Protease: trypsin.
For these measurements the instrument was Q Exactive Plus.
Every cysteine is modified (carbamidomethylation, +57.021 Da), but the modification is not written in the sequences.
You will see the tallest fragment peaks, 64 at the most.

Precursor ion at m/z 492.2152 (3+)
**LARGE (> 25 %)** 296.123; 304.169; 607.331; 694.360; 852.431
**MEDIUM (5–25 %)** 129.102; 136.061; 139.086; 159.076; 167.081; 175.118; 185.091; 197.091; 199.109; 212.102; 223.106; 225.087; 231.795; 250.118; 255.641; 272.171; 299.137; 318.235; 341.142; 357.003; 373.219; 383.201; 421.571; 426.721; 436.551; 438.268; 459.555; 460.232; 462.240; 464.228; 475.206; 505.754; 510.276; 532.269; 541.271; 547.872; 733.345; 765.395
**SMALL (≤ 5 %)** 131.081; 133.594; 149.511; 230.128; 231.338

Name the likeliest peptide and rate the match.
{"S(+79.97)PEASASASPHTPR": "99%"}

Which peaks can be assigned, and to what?
175.118 y1; 272.171 y2; 373.219 y3; 510.276 y4; 255.641 y4²⁺; 607.331 y5; 304.169 y5²⁺; 694.360 y6; 765.395 y7; 383.201 y7²⁺; 852.431 y8; 426.721 y8²⁺; 462.240 y9²⁺; 505.754 y10²⁺; 541.271 y11²⁺; 436.551 y13³⁺; 532.269 y11-H2O²⁺; 167.081 b2-H3PO4; 296.123 b3-H3PO4; 459.555 precursor-H3PO4³⁺; 131.081 internal AS-CO; 159.076 internal AS; 185.091 internal SP; 199.109 internal TP